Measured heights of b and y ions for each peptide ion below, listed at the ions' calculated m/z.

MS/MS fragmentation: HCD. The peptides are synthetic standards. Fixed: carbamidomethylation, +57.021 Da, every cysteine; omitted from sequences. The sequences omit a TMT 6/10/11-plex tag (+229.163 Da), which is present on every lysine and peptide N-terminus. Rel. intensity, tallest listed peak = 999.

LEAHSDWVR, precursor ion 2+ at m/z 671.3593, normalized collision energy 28
175.119 380 y1+
274.187 30 y2+
340.700 10 b4++
343.254 190 b1+
384.216 10 b5++
441.730 190 b6++
460.267 999 y3+
472.297 230 b2+
534.769 200 b7++
543.334 120 b3+
575.294 40 y4+
584.303 140 b8++
680.393 90 b4+
767.425 30 b5+
799.385 90 y6+
870.422 140 y7+
882.452 559 b6+
999.464 130 y8+
1068.531 40 b7+
1167.600 90 b8+

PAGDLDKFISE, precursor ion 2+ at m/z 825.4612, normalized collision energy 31
235.092 20 y2+
327.223 10 b1+
398.260 150 b2+
455.282 50 b3+
570.308 460 b4+
578.342 200 b7++
651.877 569 b8++
683.393 60 b5+
708.419 999 b9++
751.935 410 b10++
798.419 559 b6+
852.503 480 y5+
967.530 40 y6+
1080.614 200 y7+
1195.641 20 y8+
1252.662 50 y9+
1323.699 20 y10+

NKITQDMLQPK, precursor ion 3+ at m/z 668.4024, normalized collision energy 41
237.168 30 y2++
344.213 60 b1+
351.239 90 b2++
376.276 250 y1+
407.781 60 b3++
458.305 80 b4++
473.328 729 y2+
522.334 60 b5++
579.848 999 b6++
601.387 40 y3+
645.368 180 b7++
701.471 50 b2+
701.910 60 b8++
714.471 40 y4+
765.939 40 b9++
814.555 30 b3+
845.512 40 y5+
960.539 30 y6+
1043.661 10 b5+
1158.688 110 b6+
1189.645 20 y8+
1289.729 40 b7+
1402.813 20 b8+

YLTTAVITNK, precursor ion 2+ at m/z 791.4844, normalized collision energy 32
376.276 410 y1+
393.234 999 b1+
490.319 400 y2+
506.318 709 b2+
591.366 779 y3+
607.365 440 b3+
704.450 719 y4+
708.413 340 b4+
779.450 719 b5+
803.519 470 y5+
874.556 360 y6+
878.518 849 b6+
975.604 420 y7+
991.603 509 b7+
1076.651 659 y8+
1092.650 200 b8+
1189.735 480 y9+
1206.693 100 b9+

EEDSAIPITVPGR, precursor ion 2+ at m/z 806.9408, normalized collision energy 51
175.119 460 y1+
232.140 50 y2+
329.193 360 y3+
359.213 290 b1+
428.262 60 y4+
488.255 180 b2+
529.309 40 y5+
603.282 999 b3+
690.314 689 b4+
739.446 50 y7+
761.352 509 b5+
874.436 100 b6+
1010.599 10 y10+

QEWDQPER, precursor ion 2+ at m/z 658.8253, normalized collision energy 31
175.119 200 y1+
358.229 110 b1+
401.214 70 y3+
487.271 150 b2+
529.273 789 y4+
644.300 30 y5+
673.351 70 b3+
788.378 999 b4+
830.379 100 y6+
916.436 290 b5+
959.422 80 y7+
1142.532 130 b7+

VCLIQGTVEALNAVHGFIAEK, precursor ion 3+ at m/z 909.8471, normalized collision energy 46
329.239 290 b1+
376.276 450 y1+
489.269 709 b2+
505.318 270 y2+
576.355 470 y3+
602.353 999 b3+
689.440 220 y4+
715.437 909 b4+
836.508 110 y5+
843.496 440 b5+
893.529 290 y6+
1001.565 300 b7+
1030.588 100 y7+
1100.634 80 b8+
1229.676 130 b9+
1300.713 80 b10+